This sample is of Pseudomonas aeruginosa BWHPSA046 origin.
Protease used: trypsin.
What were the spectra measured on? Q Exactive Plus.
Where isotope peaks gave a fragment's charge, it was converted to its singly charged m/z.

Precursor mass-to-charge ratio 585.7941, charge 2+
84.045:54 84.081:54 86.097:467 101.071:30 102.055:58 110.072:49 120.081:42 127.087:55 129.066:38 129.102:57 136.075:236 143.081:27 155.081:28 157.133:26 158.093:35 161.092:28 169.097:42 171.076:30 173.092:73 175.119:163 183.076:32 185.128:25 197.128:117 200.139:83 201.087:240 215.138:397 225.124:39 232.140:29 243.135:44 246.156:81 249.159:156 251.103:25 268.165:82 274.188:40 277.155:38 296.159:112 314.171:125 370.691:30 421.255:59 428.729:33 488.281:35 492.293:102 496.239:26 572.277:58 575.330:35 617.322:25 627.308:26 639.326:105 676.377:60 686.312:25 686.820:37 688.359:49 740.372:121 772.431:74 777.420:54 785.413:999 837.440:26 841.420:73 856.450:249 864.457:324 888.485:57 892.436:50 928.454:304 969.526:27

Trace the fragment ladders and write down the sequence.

Precursor record: m/z 585.7941 | charge 2+ | neutral mass 1169.574 Da.

From the C-terminus, the y series, with water plus one proton (19.018) as its origin:
y1 175.119: +156.101 = R
y2 274.188: +99.069 = V
y3 421.255: +147.067 = F
y4 492.293: +71.038 = A
y5 639.326: +147.033 = M(+15.99)
y6 740.372: +101.046 = T
y7 841.420: +101.048 = T
y8 928.454: +87.034 = S
Going from the last y ion to the whole peptide (MH+): 242.13 = a gap consistent with E + L/I, or K + N

The steps fix <242.13>STTM(+15.99)AFVR, where a mass stands for residues that they leave open.

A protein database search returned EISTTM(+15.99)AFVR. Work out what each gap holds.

The gap of 242.13 is EI, calculated 242.127.
The whole peptide comes to 1169.575 Da, against 1169.574 measured.

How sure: confident
Identified fragments: y_1 175.12; y_2 274.19; y_3 421.26; y_4 492.29; y_5 639.33; y_6 740.37; y_6++ 370.69; y_7 841.42; y_8 928.45; b_2 243.14; y_1-NH3 158.09; y_5-CH4SO 575.33; y_6-CH4SO 676.38; y_7-CH4SO 777.42; y_8-CH4SO 864.46; b_2-H2O 225.12; a_1 102.06; a_2 215.14; immonium E-H2O 84.05; immonium L/I 86.10; immonium F 120.08